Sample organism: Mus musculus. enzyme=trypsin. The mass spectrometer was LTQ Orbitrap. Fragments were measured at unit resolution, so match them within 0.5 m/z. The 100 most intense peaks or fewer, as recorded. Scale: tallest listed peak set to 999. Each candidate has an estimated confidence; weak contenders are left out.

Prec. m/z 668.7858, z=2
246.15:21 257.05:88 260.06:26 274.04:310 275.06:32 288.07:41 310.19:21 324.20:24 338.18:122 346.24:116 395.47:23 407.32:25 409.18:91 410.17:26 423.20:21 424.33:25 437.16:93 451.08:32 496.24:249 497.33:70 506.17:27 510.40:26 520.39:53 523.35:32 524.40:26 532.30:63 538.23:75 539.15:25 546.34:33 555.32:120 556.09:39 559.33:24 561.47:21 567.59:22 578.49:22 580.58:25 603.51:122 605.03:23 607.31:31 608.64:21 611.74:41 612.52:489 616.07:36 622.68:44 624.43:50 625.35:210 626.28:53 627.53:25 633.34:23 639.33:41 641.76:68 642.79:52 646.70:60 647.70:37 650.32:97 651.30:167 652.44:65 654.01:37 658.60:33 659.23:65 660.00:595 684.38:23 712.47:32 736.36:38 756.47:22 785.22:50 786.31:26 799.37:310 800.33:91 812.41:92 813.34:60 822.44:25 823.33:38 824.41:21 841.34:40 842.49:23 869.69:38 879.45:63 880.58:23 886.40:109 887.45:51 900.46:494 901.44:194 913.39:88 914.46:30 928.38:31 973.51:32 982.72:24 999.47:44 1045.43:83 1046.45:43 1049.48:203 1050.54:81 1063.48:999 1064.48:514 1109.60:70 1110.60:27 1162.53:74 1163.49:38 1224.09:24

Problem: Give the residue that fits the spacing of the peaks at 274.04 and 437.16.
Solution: gap=163.12; residue=tyrosine (Y); residue mass=163.06

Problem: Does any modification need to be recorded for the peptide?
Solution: Yes, as follows: carbamidomethylation on C2 and propionamide on C5.

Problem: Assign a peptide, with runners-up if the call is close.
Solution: LC[Carbamidomethyl]YTC[Propionamide]ESAYR
Probability correct: 0.90

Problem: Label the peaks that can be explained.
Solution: 246.15 a2 | 257.05 b2-NH3 | 274.04 b2 | 338.18 y2 | 409.18 y3 or a3 | 437.16 b3 | 496.24 y4 | 497.33 y4 iso1 | 538.23 b4 | 539.15 b4 iso1 | 607.31 y5-H2O | 612.52 y9++ | 625.35 y5 | 626.28 y5 iso1 | 660.00 p-H2O++ | 799.37 y6 | 800.33 y6 iso1 | 823.33 b6-H2O | 824.41 b6-H2O iso1 | 841.34 b6 | 842.49 b6 iso1 | 900.46 y7 | 901.44 y7 iso1 | 928.38 b7 | 999.47 b8 | 1045.43 y8-H2O | 1063.48 y8 | 1064.48 y8 iso1 | 1162.53 b9 | 1163.49 b9 iso1

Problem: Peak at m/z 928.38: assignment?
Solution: m/z 928.38 is identified as b7, representing the first 7 residues (LCYTCES), charge 1+.

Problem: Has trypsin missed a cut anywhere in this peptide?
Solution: None were missed.